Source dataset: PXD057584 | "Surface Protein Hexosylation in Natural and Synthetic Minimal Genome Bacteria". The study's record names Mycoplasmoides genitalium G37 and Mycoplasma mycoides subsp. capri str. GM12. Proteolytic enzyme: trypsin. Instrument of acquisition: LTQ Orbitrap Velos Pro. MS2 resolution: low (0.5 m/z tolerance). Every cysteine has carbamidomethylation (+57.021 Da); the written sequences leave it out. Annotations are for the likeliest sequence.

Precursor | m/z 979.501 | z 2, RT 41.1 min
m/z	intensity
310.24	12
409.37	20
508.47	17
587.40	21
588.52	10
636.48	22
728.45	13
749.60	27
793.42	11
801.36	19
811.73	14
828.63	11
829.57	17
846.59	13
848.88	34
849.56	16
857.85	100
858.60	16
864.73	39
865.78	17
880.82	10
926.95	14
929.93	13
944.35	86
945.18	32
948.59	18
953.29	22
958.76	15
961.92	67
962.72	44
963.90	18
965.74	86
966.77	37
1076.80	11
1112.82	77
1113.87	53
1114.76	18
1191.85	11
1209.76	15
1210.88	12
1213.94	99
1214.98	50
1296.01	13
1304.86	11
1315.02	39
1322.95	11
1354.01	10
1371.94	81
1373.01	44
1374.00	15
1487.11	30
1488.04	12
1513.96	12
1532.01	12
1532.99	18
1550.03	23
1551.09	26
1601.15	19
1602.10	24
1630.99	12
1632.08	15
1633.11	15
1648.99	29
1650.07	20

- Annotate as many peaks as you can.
  y2 +YK = 310.24, y3 +V = 409.37, y4 +V = 508.47, y5 +Q = 636.48, y6 +L = 749.60, y7 +D = 864.73, y8 +T = 965.74, y9 +F = 1112.82, y10 +T = 1213.94, y11 +T = 1315.02, y12 +G = 1371.94, y13 +D = 1487.11, y14 +N = 1601.15, y14++ = 801.36, y15++ +L = 857.85, b5 = 587.40, b8 +GTT = 846.59, b11 +FTD = 1209.76, b12 +L = 1322.95, b14 +QV = 1550.03, b15 +V = 1648.99, y12-H2O = 1354.01, b7-NH3 = 728.45, b8-H2O = 828.63, b8-NH3 = 829.57, b10-H2O = 1076.80, b11-H2O = 1191.85, b12-H2O = 1304.86, b14-H2O = 1532.01, b14-NH3 = 1532.99, b15-H2O = 1630.99, b15-NH3 = 1632.08, b5 13C = 588.52, y7 13C = 865.78, y8 13C = 966.77, y9 13C = 1113.87, b11 13C = 1210.88, y10 13C = 1214.98, y12 13C = 1373.01, y13 13C = 1488.04, b14 13C = 1551.09, y14 13C = 1602.10, b15-NH3 13C = 1633.11, b15 13C = 1650.07

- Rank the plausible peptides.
  1. MILNDGTTFTDLQVVYK: 0.99